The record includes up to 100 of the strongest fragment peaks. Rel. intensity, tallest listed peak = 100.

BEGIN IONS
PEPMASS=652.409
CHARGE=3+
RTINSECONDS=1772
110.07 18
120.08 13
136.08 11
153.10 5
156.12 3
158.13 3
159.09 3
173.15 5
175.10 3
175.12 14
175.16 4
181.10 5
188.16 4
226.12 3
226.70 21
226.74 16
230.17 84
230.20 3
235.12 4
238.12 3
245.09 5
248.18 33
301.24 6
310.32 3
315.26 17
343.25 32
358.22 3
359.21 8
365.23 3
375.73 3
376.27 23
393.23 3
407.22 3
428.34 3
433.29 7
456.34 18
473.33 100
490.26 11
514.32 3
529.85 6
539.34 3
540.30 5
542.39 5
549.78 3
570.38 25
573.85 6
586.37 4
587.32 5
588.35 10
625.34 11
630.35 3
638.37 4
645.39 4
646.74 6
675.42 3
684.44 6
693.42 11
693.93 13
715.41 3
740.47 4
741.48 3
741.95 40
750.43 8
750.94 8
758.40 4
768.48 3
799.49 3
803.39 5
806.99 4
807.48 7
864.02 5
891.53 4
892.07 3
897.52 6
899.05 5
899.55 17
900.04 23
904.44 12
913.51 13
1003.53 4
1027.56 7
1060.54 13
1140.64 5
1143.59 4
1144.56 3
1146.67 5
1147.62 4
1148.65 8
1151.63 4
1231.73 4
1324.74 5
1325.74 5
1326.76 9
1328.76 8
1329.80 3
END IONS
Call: (+229.16)-LLNPTELK(+229.16)DPK(+229.16)
P(correct): 99%
Mods: a TMT 6/10/11-plex tag on the N-terminus, a TMT 6/10/11-plex tag on K8 and a TMT 6/10/11-plex tag on K11
Formula: C81[13C]12H158N17[15N]3O24
Monoisotopic mass: 1954.2071 Da
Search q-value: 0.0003
Observed mass: 1954.205 Da
Fragment ions: 376.27 [y1+], 473.33 [y2+], 588.35 [y3+], 529.85 [y5++], 693.42 [y8++], 750.43 [y9++], 806.99 [y10++], 343.25 [b1+], 456.34 [b2+], 570.38 [b3+], 768.48 [b5+], 897.52 [b6+], 684.44 [b8++], 741.95 [b9++], 675.42 [b8-H2O++], 315.26 [a1+], 428.34 [a2+], 542.39 [a3+], 646.74 [p-NH3+++], 586.37 [LK(+229.16)D internal], 715.41 [ELK(+229.16)D internal], 913.51 [PTELK(+229.16)D internal], 230.17 [whole tag], 693.93 [y8++ M+1], 750.94 [y9++ M+1], 807.48 [y10++ M+1]

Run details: Sample: Arabidopsis thaliana. Experimental condition: material: whole seedlings. Peptides were generated by digestion with trypsin. Note that the data were acquired on Q Exactive with HCD fragmentation.